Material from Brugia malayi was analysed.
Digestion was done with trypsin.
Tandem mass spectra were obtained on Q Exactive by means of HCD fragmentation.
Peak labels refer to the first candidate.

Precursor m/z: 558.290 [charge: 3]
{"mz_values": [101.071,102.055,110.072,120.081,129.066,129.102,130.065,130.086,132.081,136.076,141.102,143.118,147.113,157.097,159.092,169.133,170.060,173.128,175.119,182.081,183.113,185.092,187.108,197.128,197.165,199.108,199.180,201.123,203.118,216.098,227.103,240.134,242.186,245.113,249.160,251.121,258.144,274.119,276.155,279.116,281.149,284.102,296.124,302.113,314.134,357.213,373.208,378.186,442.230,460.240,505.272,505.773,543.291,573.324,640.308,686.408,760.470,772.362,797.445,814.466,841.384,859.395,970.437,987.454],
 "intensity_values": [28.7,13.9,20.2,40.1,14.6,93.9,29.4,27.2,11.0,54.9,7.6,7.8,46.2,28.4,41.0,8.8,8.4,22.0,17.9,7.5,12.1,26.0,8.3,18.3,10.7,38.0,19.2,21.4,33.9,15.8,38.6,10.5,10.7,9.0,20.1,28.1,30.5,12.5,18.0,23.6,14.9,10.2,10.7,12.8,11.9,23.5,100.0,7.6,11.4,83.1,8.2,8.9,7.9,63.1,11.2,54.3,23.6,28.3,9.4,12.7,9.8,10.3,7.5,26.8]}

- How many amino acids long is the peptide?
  It has 14 residues.

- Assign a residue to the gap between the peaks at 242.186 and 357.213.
  Peak-to-peak difference 115.027; matches aspartate (D), residue mass 115.027.

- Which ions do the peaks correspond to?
  147.113 is y1, 276.155 is y2, 373.208 is y3, 187.108 is y3^2+, 460.240 is y4, 573.324 is y5, 686.408 is y6, 814.466 is y7, 242.186 is b2, 357.213 is b3, 543.291 is b4, 772.362 is b6, 859.395 is b7, 987.454 is b8, 129.102 is y1-H2O, 130.086 is y1-NH3, 258.144 is y2-H2O, 442.230 is y4-H2O, 797.445 is y7-NH3, 640.308 is b5-NH3, 841.384 is b7-H2O, 157.097 is internal-SP-CO, 173.128 is internal-IS-CO, 183.113 is internal-IS-H2O, 185.092 is internal-SP, 199.108 is internal-PE-CO, 201.123 is internal-IS, 216.098 is internal-SQ, 227.103 is internal-PE, 274.119 is internal-DW-CO, 296.124 is internal-SPE-H2O, 302.113 is internal-DW, 314.134 is internal-SPE, 101.071 is Imm-Q, 102.055 is Imm-E, 159.092 is Imm-W

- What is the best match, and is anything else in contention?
  * KLDWNDSQIISPEK: almost certain, 99%